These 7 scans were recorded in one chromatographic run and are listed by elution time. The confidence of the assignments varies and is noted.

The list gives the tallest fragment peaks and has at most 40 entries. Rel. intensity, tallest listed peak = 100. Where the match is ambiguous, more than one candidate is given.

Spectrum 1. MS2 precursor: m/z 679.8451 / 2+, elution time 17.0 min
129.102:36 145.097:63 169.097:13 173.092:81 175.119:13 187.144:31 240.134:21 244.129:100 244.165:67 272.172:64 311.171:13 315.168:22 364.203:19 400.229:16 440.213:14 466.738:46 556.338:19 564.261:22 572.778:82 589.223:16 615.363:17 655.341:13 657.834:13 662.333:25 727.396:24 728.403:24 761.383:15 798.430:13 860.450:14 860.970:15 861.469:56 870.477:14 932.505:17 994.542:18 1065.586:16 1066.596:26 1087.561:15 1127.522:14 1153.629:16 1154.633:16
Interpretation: TIPDNFDRPGAR 0.90
PTMs: none | Calculated mass: 1357.6739 Da | Organism: Akkermansia muciniphila
Peaks accounted for: 175.12 (y1+), 187.14 (a2+), 400.23 (y4+), 440.21 (int(IPDN)), 466.74 (y8++), 564.26 (y10-NH3++), 572.78 (y10++), 589.22 (int(PDNFD)), 1127.52 (y10-NH3+)
Looks chimeric with: TAAAPAAAEKSPVAAPESAVPK, charge 3, m/z 678.70; its peaks: 173.09 (b2+), 244.13 (b3+), 244.17 (y2+), 315.17 (b4+), 727.40 (y7+), 798.43 (y8+), 1065.59 (y11+)

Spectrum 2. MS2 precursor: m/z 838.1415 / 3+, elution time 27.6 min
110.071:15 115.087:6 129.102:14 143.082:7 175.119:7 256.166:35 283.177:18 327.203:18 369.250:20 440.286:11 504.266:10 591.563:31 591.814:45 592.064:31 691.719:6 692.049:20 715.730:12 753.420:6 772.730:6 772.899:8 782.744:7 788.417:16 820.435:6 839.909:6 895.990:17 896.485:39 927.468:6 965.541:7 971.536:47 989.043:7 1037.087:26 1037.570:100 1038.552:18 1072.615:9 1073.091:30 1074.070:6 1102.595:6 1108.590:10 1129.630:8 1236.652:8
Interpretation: AAIIAPGKPSVTAVQHPGVMAVIER 0.90
PTMs: none | Calculated mass: 2511.3995 Da | Organism: Akkermansia muciniphila
Peaks accounted for: 110.07 (imm(H)), 115.09 (a2+), 143.08 (b2+), 175.12 (y1+), 256.17 (b3+), 283.18 (int(PGK)), 369.25 (b4+), 440.29 (b5+), 895.99 (y17++), 971.54 (y9+), 1108.59 (y10+), 1236.65 (y11+)

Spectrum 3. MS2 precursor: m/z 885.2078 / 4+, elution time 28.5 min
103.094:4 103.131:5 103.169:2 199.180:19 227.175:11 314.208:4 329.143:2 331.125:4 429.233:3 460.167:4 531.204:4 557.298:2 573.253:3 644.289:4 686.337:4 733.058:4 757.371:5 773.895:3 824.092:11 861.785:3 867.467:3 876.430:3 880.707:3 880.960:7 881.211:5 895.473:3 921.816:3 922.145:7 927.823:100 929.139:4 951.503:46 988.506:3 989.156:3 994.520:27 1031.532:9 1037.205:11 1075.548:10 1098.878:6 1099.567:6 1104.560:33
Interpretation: LLSDQEAPTLGTDAYRLTVTPQGAHLASGGREGR 0.90
PTMs: none | Calculated mass: 3536.7972 Da | Organism: Akkermansia muciniphila
Peaks accounted for: 199.18 (a2+), 227.18 (b2+), 314.21 (b3+), 331.13 (int(SDQ)), 429.23 (b4+), 460.17 (int(SDQE)), 557.30 (b5+), 686.34 (b6+), 733.06 (y21+++), 757.37 (b7+), 824.09 (y24+++), 861.79 (y25+++), 880.71 (precursor-H2O++++), 880.96 (precursor-NH3++++), 881.21 (precursor-NH3++++ M+1), 895.47 (y26+++), 927.82 (y27+++), 951.50 (y28+++), 994.52 (y29+++), 1037.21 (y30+++), 1075.55 (y31+++), 1104.56 (y32+++)

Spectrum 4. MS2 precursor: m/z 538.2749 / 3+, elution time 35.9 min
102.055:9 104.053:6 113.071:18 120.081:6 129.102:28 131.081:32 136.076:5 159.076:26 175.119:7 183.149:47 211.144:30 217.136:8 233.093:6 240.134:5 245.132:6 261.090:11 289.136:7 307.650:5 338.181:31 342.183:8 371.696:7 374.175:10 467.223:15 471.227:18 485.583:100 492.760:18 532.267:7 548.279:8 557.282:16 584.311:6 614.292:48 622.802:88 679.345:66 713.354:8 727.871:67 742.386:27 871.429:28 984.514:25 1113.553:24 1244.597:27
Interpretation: GTPLMELEKFEYR 0.99
PTMs: none | Calculated mass: 1611.7967 Da | Organism: Akkermansia muciniphila
Peaks accounted for: 102.06 (imm(E)), 104.05 (imm(M)), 120.08 (imm(F)), 131.08 (a2+), 136.08 (imm(Y)), 159.08 (b2+), 175.12 (y1+), 183.15 (int(PL-CO)), 211.14 (int(PL)), 217.14 (int(LM-CO)), 233.09 (int(ME-CO)), 245.13 (int(LM)), 261.09 (int(ME)), 307.65 (y4++), 338.18 (y2+), 342.18 (int(PLM)), 371.70 (y5++), 374.18 (int(LME)), 467.22 (y3+), 471.23 (int(PLME)), 485.58 (y11+++), 492.76 (y7++), 532.27 (precursor-H2O+++), 548.28 (y8-H2O++), 557.28 (y8++), 584.31 (int(PLMEL)), 614.29 (y4+), 622.80 (y9++), 679.35 (y10++), 713.35 (int(PLMELE)), 727.87 (y11++), 742.39 (b7+), 871.43 (b8+), 984.51 (y7+), 1113.55 (y8+), 1244.60 (y9+)

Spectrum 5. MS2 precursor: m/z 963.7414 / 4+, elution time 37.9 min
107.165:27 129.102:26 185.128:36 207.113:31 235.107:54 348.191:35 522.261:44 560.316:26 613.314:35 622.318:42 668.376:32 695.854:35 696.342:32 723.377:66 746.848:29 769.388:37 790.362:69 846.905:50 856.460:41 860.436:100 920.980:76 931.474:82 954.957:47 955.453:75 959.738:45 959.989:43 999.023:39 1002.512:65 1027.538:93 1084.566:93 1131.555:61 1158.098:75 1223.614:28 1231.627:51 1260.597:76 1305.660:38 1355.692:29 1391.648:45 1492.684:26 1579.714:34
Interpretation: IAETEKYAHVTFFFNGGVETQFPGEDRILVPSPR 0.90
PTMs: none | Calculated mass: 3850.9319 Da | Organism: Akkermansia muciniphila
Peaks accounted for: 185.13 (b2+), 522.26 (b9++), 613.31 (b11-H2O++), 622.32 (b11++), 668.38 (y12++), 695.85 (b12++), 723.38 (y20+++), 769.39 (b13++), 856.46 (y15++), 920.98 (y16++), 999.02 (y18++), 1027.54 (y19++), 1084.57 (y20++), 1158.10 (y21++), 1231.63 (y22++), 1355.69 (y24++), 1391.65 (b25-H2O++)
Looks chimeric with: SFISTMEEAAHYNSLAR, charge 2, m/z 963.95; its peaks: 235.11 (b2+), 348.19 (b3+), 560.32 (y5+), 860.44 (y7+), 931.47 (y8+), 1002.51 (y9+), 1131.56 (y10+), 1260.60 (y11+), 1492.68 (y13+), 1579.71 (y14+)

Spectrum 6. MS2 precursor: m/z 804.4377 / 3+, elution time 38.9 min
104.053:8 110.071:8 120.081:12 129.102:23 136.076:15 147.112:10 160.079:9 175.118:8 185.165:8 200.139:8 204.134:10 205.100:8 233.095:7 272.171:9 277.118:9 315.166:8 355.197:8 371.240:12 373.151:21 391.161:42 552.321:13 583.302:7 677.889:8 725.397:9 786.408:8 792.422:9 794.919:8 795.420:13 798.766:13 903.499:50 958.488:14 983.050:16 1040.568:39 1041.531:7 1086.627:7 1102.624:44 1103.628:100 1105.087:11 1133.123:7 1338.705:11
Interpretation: IVEPERTILFRVPWIDDQGK 0.90
PTMs: none | Calculated mass: 2410.3009 Da | Organism: Akkermansia muciniphila
Peaks accounted for: 120.08 (imm(F)), 129.10 (y1-H2O+), 147.11 (y1+), 185.17 (a2+), 204.13 (y2+), 315.17 (y3-NH3+), 371.24 (int(RTI)), 677.89 (b11++), 798.77 (precursor-NH3+++), 983.05 (b16++), 1040.57 (b17++), 1133.12 (b19++)

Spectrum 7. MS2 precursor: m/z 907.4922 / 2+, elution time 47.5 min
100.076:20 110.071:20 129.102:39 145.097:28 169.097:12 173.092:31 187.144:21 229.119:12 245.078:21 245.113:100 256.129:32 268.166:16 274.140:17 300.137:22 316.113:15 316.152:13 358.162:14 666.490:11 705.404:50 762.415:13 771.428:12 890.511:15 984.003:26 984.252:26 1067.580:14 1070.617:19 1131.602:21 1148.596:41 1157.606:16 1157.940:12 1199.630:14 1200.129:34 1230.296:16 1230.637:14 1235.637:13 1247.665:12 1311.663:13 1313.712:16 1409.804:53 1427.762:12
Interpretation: VSSMPELEDLLSKLPR 0.60
Peaks accounted for: 169.10 (b2-H2O+), 256.13 (b3-H2O+), 274.14 (b3+), 358.16 (int(LED)), 705.40 (y12++), 762.42 (y13-NH3++), 1070.62 (y9+), 1409.80 (y12+)

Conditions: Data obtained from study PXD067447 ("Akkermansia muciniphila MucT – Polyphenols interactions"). The sample was sourced from Akkermansia muciniphila ATCC BAA-835. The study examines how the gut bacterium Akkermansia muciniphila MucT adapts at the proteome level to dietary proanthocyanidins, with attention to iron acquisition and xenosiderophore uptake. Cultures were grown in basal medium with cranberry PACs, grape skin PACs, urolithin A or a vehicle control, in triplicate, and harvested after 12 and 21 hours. Protease used: trypsin. Mass spectrometer: Orbitrap Exploris 480. Fragmentation method: HCD.